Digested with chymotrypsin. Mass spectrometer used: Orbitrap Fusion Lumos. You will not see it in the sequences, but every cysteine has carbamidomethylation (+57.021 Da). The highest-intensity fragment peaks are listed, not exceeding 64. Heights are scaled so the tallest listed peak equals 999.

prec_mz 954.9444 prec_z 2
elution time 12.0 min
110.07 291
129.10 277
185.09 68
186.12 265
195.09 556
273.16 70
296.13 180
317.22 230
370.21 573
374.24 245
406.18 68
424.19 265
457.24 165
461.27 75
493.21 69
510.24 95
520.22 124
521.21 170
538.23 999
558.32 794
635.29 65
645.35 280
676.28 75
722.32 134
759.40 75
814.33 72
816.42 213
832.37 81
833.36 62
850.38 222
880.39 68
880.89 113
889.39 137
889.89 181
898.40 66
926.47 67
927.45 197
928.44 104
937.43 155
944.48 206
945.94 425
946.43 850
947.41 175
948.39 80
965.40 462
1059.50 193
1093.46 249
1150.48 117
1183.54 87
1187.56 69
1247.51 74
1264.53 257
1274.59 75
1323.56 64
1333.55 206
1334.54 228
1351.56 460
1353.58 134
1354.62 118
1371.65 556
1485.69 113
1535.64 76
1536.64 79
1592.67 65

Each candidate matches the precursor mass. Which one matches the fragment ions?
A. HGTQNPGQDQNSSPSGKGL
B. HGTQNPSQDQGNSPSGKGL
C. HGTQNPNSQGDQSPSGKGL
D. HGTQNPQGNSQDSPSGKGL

The answer is B. Matched b and y ions per candidate: 19 for A, 29 for B, 19 for C and 19 for D.

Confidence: near certain
Peak labels: y3 +KGL = 317.22; y4 +G = 374.24; y5 +S = 461.27; y6 +P = 558.32; y7 +S = 645.35; y8 +N = 759.40; y9 +G = 816.42; y10 +Q = 944.48; y11 +D = 1059.50; y12 +Q = 1187.56; y13 +S = 1274.59; y14 +P = 1371.65; y15 +N = 1485.69; b2 +HG = 195.09; b3 +T = 296.13; b4 +Q = 424.19; b5 +N = 538.23; b6 +P = 635.29; b7 +S = 722.32; b8 +Q = 850.38; b9 +D = 965.40; b10 +Q = 1093.46; b11 +G = 1150.48; b12 +N = 1264.53; b13 +S = 1351.56; b13(2+) = 676.28; b15 +PS = 1535.64; b16 +G = 1592.67; b18(2+) +KG = 889.39; y10-H2O = 926.47; y10-NH3 = 927.45; y14-NH3 = 1354.62; b4-H2O = 406.18; b5-H2O = 520.22; b5-NH3 = 521.21; b8-H2O = 832.37; b9-NH3 = 948.39; b12-NH3 = 1247.51; b13-H2O = 1333.55; b13-NH3 = 1334.54; b18-H2O(2+) = 880.39; b18-NH3(2+) = 880.89; a5 = 510.24; a13 = 1323.56; p-H2O(2+) = 945.94; p-NH3(2+) = 946.43; PS internal = 185.09; GK internal = 186.12; SGK internal = 273.16; PSGK internal = 370.21; imm. H = 110.07; b18(2+) isotope = 889.89; b15 isotope = 1536.64